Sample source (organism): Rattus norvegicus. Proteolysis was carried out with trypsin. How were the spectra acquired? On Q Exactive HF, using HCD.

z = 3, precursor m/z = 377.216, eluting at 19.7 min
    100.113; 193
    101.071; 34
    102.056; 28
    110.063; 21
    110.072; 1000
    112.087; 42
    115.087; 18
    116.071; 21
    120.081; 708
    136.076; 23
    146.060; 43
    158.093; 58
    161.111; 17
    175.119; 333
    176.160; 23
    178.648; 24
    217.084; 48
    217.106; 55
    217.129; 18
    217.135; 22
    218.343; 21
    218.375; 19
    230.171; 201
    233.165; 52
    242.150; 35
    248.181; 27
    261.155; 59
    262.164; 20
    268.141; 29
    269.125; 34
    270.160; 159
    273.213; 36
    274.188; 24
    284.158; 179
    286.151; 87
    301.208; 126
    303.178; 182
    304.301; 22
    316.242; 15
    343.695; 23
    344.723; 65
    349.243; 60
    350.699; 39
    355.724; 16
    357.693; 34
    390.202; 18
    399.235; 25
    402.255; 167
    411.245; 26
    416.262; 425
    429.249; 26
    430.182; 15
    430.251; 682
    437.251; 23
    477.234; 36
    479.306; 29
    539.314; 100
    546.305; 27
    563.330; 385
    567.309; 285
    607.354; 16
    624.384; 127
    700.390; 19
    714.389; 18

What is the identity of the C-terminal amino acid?
Arginine, written R.

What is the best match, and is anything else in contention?
(+229.16)-AEHFLQR (prob. 0.99)

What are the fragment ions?
101.071,Imm-Q
102.056,Imm-E
110.072,Imm-H
112.087,Imm-R-NH3
120.081,Imm-F
158.093,y1-NH3
175.119,y1
230.171,tag ion
242.150,internal-LQ
273.213,a1
284.158,b3++
286.151,y2-NH3
301.208,b1
303.178,y2
350.699,y5++
357.693,b4++
399.235,y3-NH3
402.255,a2
416.262,y3
430.251,b2
539.314,a3
546.305,y4-NH3
563.330,y4
567.309,b3
700.390,y5